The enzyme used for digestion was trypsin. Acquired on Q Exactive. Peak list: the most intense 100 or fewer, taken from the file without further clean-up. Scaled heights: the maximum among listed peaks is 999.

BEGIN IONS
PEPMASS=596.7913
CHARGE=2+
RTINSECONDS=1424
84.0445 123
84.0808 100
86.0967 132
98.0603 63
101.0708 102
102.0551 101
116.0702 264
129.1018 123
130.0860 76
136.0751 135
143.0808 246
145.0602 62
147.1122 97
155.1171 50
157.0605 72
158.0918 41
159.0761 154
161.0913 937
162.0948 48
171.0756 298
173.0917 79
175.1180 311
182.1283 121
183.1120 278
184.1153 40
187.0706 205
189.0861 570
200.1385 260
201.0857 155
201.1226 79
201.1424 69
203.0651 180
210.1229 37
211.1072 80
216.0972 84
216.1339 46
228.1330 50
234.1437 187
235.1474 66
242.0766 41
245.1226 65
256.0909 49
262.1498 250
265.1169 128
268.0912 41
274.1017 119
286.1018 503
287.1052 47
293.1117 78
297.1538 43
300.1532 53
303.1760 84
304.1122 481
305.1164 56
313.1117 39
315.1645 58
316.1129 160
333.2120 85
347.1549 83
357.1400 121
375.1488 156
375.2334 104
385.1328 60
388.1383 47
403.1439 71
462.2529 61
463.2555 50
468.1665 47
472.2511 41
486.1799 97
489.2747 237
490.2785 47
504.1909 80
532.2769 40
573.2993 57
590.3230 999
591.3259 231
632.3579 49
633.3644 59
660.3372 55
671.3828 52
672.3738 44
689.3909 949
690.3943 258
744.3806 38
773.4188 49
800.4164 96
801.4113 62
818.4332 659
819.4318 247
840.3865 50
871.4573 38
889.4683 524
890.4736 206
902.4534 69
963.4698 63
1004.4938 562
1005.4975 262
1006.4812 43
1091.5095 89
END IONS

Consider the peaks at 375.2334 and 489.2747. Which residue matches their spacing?
The gap amounts to 114.0413; the matching residue is asparagine (N) at residue mass 114.0429.

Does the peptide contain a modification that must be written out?
Nope.

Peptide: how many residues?
11 residues long.

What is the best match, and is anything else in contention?
TSDAEVTNISR
Confidence in the match: 0.99
Other contenders: -

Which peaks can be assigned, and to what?
imm(E-H2O) = 84.0445, imm(L/I) = 86.0967, imm(E) = 102.0551, y1-NH3 = 158.0918, internal DA-CO = 159.0761, a2 = 161.0913, a2 13C = 162.0948, b2-H2O = 171.0756, internal AE-CO = 173.0917, y1 = 175.1180, internal VT-H2O = 183.1120, internal VT-H2O 13C = 184.1153, internal DA = 187.0706, b2 = 189.0861, internal AE = 201.0857, internal VT = 201.1226, internal SD = 203.0651, internal TN = 216.0972, y2-NH3 = 245.1226, internal SDA-H2O = 256.0909, y2 = 262.1498, internal SDA = 274.1017, b3-H2O = 286.1018, b3-H2O 13C = 287.1052, internal AEV = 300.1532, b3 = 304.1122, b3 13C = 305.1164, internal DAE = 316.1129, a4 = 347.1549, b4-H2O = 357.1400, b4 = 375.1488, y3 = 375.2334, internal SDAE = 403.1439, y4-NH3 = 472.2511, b5-H2O = 486.1799, y4 = 489.2747, y4 13C = 490.2785, b5 = 504.1909, y5-NH3 = 573.2993, y5 = 590.3230, y5 13C = 591.3259, y6-H2O = 671.3828, y6 = 689.3909, y6 13C = 690.3943, y7-H2O = 800.4164, y7 = 818.4332, y7 13C = 819.4318, y8-H2O = 871.4573, y8 = 889.4683, y8 13C = 890.4736, y9 = 1004.4938, y9 13C = 1005.4975
Likely also present: QVSDQGIEVSK (2+), giving y1 = 147.1122, b2 = 228.1330, y2 = 234.1437, b3 = 315.1645, y3 = 333.2120, y4 = 462.2529, y6 = 632.3579